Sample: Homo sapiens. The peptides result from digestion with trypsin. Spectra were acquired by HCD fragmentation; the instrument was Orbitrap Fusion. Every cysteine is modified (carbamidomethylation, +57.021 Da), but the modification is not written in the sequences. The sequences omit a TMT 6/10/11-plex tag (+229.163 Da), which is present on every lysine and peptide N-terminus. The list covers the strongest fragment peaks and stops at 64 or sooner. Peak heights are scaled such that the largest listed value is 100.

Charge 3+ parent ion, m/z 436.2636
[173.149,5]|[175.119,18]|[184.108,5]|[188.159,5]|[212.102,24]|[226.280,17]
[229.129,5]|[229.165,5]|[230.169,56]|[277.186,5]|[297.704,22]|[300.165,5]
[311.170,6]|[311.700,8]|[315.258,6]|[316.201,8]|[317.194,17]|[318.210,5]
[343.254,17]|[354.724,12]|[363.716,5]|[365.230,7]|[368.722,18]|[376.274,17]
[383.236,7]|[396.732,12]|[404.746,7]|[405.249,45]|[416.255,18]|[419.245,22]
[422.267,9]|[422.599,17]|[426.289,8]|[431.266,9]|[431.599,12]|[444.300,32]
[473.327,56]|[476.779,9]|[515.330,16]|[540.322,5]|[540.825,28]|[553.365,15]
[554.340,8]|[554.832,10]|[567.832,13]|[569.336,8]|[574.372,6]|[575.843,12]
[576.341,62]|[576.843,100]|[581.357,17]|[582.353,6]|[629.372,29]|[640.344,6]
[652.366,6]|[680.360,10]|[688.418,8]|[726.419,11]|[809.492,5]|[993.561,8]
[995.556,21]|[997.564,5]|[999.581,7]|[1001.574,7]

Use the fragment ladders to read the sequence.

Given a precursor m/z of 436.2636 and a charge of 3+, the neutral mass equals 1305.769 Da.

y ladder from the C-terminus, baseline water + proton = 19.018:
y1 175.119: +156.101 = R
y3 317.194: +142.075 = possibly A + A
y5 515.330: +198.136 = possibly V + V
y6 629.372: +114.042 = N
y7 726.419: +97.047 = P
Gap between the last y ion and the whole peptide (MH+): 580.36 = a gap (residues unknown)

b ions: N-terminus first, starting mass one proton (1.007):
b1 343.254: +342.247 = L/I with the terminal +229.16
b2 444.300: +101.046 = T
b3 581.357: +137.057 = H

That gives LTHPN[198.136 Da][142.075 Da]R; these steps do not settle the rest. I and L are not distinguished.

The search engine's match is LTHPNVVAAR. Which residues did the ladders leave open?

198.136: VV, 198.137 by calculation
142.075: AA, 142.074 by calculation
Calculated mass 1305.772 Da; observed 1305.769 Da.

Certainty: 0.99
Interpreted peaks: 230.169 -> whole tag, 444.300 -> b2+, 629.372 -> y6+, 175.119 -> y1+, 343.254 -> b1+, 581.357 -> b3+, 317.194 -> y3+, 515.330 -> y5+, 553.365 -> a3+, 396.732 -> b5++, 726.419 -> y7+, 426.289 -> b2-H2O+, 315.258 -> a1+, 311.170 -> internal PNV, 229.129 -> y2-NH3+, 300.165 -> y3-NH3+, 363.716 -> y7++